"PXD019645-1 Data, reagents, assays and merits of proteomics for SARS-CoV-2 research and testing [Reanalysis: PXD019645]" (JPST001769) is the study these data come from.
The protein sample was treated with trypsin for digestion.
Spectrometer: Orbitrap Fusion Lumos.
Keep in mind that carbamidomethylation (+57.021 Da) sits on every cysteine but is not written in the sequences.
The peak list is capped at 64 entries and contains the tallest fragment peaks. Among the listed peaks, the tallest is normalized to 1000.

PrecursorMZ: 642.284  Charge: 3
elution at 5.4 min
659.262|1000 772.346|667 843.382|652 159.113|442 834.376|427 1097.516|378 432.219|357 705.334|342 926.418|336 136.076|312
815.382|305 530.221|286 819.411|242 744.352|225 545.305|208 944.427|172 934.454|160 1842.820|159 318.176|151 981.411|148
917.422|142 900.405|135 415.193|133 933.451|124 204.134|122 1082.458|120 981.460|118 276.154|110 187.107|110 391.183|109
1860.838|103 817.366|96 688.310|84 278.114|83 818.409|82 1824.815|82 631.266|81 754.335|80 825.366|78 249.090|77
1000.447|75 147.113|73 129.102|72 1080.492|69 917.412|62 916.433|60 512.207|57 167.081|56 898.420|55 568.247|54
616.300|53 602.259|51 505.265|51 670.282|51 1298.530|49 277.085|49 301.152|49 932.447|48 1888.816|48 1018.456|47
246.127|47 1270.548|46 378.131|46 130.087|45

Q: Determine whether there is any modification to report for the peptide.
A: Yes. Modification list: oxidation on M9.

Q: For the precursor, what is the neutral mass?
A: 1923.830 Da, which is the difference m/z − 1.00728 multiplied by 3.

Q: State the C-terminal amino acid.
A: K = lysine.

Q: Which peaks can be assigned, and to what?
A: 659.26 = b5, 772.35 = b6, 843.38 = b7, 834.38 = y7, 432.22 = y4, 705.33 = y6, 926.42 = b8-H2O, 815.38 = a7, 530.22 = b4, 744.35 = a6, 545.31 = y5, 944.43 = b8, 318.18 = y3, 981.41 = y8, 415.19 = b3, 204.13 = y2, 1082.46 = y9, 187.11 = y2-NH3, 688.31 = y6-NH3, 631.27 = a5, 754.34 = b6-H2O, 825.37 = b7-H2O, 249.09 = int TM[Oxidation], 147.11 = y1, 129.10 = y1-H2O, 917.41 = y8-CH4SO, 916.43 = a8, 512.21 = b4-H2O, 568.25 = y10-H2O^2, 277.09 = int M[Oxidation]E, 301.15 = y3-NH3, 1018.46 = y9-CH4SO, 378.13 = int TM[Oxidation]E, 130.09 = y1-NH3

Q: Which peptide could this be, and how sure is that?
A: EREDEIATM[Oxidation]ECINNGK
Assignment confidence: almost certain, 99%

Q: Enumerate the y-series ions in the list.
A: y1, y2, y3, y4, y5, y6, y7, y8 and y9.

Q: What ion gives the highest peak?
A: Identity of m/z 659.262: b5 - the first 5 residues (EREDE), charge 1+.